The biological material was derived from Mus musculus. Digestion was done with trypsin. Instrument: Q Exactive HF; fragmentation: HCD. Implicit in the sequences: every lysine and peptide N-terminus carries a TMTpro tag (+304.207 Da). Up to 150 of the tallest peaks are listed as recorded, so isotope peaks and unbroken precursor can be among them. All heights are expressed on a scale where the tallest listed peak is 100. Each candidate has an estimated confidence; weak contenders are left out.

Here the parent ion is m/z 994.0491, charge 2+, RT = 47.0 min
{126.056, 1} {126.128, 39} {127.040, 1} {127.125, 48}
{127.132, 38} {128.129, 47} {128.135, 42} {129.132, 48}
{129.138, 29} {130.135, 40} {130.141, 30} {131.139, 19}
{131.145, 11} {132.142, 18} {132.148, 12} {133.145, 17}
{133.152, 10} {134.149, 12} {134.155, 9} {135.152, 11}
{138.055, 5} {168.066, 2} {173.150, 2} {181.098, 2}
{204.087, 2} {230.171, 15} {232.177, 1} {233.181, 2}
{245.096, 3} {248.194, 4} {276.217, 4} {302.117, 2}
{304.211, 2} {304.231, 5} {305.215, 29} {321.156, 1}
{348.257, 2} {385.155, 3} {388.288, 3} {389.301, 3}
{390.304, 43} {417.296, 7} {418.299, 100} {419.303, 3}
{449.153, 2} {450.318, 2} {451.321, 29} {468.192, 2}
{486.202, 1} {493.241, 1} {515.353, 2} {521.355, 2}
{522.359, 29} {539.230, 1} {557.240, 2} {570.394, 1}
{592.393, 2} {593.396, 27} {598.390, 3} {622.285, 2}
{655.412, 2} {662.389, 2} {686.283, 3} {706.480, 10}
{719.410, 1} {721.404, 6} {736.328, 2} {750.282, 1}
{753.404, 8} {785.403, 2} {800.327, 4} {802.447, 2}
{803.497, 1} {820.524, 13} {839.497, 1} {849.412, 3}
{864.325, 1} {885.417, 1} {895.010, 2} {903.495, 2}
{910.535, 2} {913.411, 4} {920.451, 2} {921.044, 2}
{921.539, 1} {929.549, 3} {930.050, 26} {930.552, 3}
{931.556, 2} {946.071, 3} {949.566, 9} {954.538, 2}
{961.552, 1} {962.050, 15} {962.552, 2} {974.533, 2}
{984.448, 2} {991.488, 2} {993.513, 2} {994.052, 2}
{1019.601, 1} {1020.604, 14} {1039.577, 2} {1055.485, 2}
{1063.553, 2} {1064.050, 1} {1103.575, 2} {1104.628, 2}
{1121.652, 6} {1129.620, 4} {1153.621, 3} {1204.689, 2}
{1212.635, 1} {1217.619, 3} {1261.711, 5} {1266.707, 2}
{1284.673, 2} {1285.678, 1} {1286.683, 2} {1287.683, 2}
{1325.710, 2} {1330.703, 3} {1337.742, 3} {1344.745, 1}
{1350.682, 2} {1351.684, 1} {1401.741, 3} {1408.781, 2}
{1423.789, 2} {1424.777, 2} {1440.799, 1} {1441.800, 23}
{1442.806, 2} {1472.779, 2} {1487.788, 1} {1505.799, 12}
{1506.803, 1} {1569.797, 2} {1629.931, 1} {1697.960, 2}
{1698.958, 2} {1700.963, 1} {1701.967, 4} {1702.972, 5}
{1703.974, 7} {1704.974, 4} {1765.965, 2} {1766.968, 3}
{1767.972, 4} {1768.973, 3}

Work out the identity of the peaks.
126.128 [tag reporter] | 127.125 [tag reporter] | 127.132 [tag reporter] | 128.129 [tag reporter] | 128.135 [tag reporter] | 129.132 [tag reporter] | 129.138 [tag reporter] | 130.135 [tag reporter] | 130.141 [tag reporter] | 131.139 [tag reporter] | 131.145 [tag reporter] | 132.142 [tag reporter] | 132.148 [tag reporter] | 133.145 [tag reporter] | 133.152 [tag reporter] | 134.149 [tag reporter] | 134.155 [tag reporter] | 135.152 [tag reporter] | 245.096 [int PM(+15.99)] | 302.117 [int PM(+15.99)G] | 305.215 [tag ion] | 390.304 [a1] | 418.299 [b1] | 419.303 [b1+i] | 449.153 [int PM(+15.99)GM(+15.99)] | 451.321 [y1] | 515.353 [b2] | 522.359 [y2] | 593.396 [y3] | 598.390 [b3-CH4SO] | 655.412 [b4-CH4SO] | 662.389 [b3] | 706.480 [y4] | 719.410 [b4] | 753.404 [y12-CH4SO(2+)] | 785.403 [y12(2+)] | 802.447 [b5-CH4SO] | 803.497 [y5-NH3] | 820.524 [y5] | 903.495 [b6-CH4SO] | 949.566 [y6] | 962.050 [precursor-CH4SO(2+)] | 962.552 [precursor-CH4SO(2+)+i] | 974.533 [b7-CH4SO] | 994.052 [precursor(2+)] | 1020.604 [y7] | 1103.575 [b8-CH4SO] | 1104.628 [y8-NH3] | 1121.652 [y8] | 1204.689 [y9-CH4SO] | 1217.619 [b9-CH4SO] | 1261.711 [y10-CH4SO] | 1325.710 [y10] | 1330.703 [b10-CH4SO] | 1401.741 [b11-CH4SO] | 1472.779 [b12-CH4SO] | 1505.799 [y12-CH4SO] | 1506.803 [y12-CH4SO+i] | 1569.797 [y12]

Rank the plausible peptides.
LPM(+15.99)GM(+15.99)TAENLAAK
Probability correct: 99%

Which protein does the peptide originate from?
3-ketoacyl-CoA thiolase, mitochondrial (Acaa2, Q8BWT1), residues 159 to 171.

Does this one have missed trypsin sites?
No, none.

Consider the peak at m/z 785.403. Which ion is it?
It is y12(2+) at m/z 785.403: the last 12 residues (PMGMTAENLAAK), charge 2+.

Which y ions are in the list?
y1, y2, y3, y4, y5, y6, y7, y8, y10 and y12.